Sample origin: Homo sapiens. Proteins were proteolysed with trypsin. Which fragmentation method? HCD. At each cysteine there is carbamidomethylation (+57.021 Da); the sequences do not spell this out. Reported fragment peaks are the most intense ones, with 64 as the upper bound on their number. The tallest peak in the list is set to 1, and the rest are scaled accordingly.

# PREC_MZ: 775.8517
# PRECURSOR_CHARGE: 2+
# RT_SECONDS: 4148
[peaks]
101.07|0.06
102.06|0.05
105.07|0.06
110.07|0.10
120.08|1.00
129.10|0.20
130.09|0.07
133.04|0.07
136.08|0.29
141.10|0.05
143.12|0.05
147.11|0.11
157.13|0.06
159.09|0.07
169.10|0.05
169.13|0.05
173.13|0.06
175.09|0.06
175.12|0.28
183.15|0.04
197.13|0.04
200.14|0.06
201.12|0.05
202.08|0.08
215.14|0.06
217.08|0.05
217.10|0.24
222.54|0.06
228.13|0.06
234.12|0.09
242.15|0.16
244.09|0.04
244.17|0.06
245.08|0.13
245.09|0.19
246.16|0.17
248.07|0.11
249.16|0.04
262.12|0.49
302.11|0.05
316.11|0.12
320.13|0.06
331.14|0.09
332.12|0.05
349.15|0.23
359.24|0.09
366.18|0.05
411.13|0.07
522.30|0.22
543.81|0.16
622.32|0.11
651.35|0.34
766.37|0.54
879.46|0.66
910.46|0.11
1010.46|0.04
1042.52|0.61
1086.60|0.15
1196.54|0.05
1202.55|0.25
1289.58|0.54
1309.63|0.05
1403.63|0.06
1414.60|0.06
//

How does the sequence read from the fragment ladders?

The neutral mass is 1549.689 Da for the 2+ precursor at m/z 775.8517.

The y ladder begins at 19.018 (water plus a proton) and is read from the C-terminus:
y1 175.12: +156.10 = R
y2 246.16: +71.04 = A
y3 359.24: +113.08 = L/I
y4 522.30: +163.06 = Y
y5 651.35: +129.05 = E
y6 766.37: +115.02 = D
y7 879.46: +113.09 = L/I
y8 1042.52: +163.06 = Y
y9 1202.55: +160.03 = C(+57.02)
y10 1289.58: +87.03 = S
y11 1403.63: +114.05 = N
Last y ion to MH+: 147.07 = F

Here is the b series, read from the N-terminus and starting from a proton (1.007):
b2 262.12: +261.11 = a gap that fits F + N (order open)
b3 349.15: +87.03 = S

The match is the peptide FNSCYLDEYIAR. Its calculated mass is 1549.687 Da. The masses do not tell L from I, so that choice is not read from the ladders.

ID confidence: 99%
Marked peaks:
  120.08 F immonium
  879.46 y7
  1042.52 y8
  766.37 y6
  1289.58 y10
  262.12 b2
  651.35 y5
  136.08 Y immonium
  175.12 y1
  1202.55 y9
  349.15 b3
  522.30 y4
  245.09 b2-NH3
  246.16 y2
  245.08 internal-DE
  248.07 internal-SC
  331.14 b3-H2O
  234.12 a2
  359.24 y3
  202.08 internal-NS
  133.04 C(cam) immonium
  411.13 internal-SCY
  1403.63 y11
  332.12 b3-NH3
  217.08 internal-DE-CO
  102.06 E immonium